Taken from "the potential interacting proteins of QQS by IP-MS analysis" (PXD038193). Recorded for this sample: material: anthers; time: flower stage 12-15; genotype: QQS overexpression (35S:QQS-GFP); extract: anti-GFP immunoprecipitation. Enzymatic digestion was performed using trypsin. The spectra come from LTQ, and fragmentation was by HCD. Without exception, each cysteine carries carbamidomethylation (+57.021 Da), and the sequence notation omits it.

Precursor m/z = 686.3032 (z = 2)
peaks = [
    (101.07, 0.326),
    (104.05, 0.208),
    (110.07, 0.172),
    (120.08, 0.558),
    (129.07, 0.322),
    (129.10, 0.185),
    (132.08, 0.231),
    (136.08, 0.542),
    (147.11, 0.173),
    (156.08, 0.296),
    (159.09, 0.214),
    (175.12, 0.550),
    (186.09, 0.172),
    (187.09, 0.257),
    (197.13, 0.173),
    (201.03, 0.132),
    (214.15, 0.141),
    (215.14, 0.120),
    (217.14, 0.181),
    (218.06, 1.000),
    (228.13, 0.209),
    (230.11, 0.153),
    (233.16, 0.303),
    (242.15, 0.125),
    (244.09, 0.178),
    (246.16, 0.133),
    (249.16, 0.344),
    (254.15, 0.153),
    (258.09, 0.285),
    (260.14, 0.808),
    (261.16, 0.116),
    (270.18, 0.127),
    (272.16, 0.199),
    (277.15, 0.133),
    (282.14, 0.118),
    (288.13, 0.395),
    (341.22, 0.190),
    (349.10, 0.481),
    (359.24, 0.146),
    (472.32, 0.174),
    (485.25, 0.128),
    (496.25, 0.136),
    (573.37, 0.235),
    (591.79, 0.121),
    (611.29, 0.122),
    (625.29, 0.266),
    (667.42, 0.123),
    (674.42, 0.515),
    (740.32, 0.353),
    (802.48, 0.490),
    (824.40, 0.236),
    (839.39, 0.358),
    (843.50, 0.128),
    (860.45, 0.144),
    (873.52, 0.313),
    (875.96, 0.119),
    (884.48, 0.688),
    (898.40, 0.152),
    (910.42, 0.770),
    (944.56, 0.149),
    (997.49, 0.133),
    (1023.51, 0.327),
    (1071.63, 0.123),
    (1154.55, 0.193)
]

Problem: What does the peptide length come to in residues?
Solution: It has 12 residues.

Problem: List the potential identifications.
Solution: GCMIAVDESSFR
P(correct): 99%

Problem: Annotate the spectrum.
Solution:
m/z 104.05: imm(M)
m/z 120.08: imm(F)
m/z 175.12: y1
m/z 218.06: b2
m/z 349.10: b3
m/z 496.25: y4
m/z 625.29: y5
m/z 740.32: y6
m/z 839.39: y7
m/z 910.42: y8
m/z 1023.51: y9
m/z 1154.55: y10

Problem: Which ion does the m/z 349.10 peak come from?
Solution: The ion b3 gives the peak at m/z 349.10; it corresponds to the first 3 residues (GCM), charge 1+.

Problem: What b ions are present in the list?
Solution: b2 and b3.

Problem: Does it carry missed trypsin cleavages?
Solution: The peptide contains none.

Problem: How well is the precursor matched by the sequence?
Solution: Since the calculated m/z is 686.3052, the error works out to -2.9 ppm.